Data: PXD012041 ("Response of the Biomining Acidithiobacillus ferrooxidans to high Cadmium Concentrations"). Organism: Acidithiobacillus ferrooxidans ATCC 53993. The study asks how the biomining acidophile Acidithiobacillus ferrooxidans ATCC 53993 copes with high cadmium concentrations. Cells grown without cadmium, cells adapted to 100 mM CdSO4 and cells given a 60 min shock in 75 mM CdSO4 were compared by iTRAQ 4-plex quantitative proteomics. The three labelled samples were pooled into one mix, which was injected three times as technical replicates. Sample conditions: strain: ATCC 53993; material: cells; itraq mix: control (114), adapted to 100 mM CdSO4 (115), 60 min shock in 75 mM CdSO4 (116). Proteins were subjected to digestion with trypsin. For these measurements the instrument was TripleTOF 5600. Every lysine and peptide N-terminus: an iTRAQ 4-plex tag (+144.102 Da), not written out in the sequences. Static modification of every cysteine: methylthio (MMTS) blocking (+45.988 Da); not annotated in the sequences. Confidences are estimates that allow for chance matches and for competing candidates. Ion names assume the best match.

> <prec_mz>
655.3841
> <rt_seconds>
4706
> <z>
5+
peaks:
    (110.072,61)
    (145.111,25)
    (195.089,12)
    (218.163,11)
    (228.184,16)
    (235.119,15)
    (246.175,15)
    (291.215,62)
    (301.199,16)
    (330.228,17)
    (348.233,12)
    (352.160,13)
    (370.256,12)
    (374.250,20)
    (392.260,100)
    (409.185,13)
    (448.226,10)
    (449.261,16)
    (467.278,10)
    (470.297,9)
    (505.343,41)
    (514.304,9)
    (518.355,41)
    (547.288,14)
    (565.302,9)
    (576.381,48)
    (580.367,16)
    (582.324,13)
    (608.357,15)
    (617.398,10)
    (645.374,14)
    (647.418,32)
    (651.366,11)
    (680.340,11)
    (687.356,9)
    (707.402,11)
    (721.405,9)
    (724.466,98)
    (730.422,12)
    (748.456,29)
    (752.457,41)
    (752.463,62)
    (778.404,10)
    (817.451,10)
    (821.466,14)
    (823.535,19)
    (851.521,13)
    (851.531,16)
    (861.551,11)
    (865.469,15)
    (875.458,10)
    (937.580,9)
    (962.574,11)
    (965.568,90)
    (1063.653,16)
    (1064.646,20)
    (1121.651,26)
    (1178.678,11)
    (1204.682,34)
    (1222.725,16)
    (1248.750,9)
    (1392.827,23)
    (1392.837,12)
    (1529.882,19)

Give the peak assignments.
291.215 y1; 392.260 y2; 505.343 y3; 576.381 y4; 647.418 y5; 748.456 y6; 861.551 y7; 1063.653 y9; 518.355 b2; 752.463 b4; 851.531 b5; 965.568 b6; 1064.646 b7; 1121.651 b8; 1222.725 b9; 1392.827 b11; 1529.882 b12; 374.250 y2-H2O; 1204.682 b9-H2O; 218.163 a1; 724.466 a4; 823.535 a5; 937.580 a6; 195.089 int(GH); 235.119 int(PH); 352.160 int(HVD); 370.256 int(KP); 409.185 int(GHVD); 448.226 int(PHVN); 110.072 immonium H; 145.111 intact tag

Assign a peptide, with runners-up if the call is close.
1. TKPHVNVGTIGHVDHGKTTLTAALTK - confident

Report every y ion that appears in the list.
y1, y2, y3, y4, y5, y6, y7 and y9.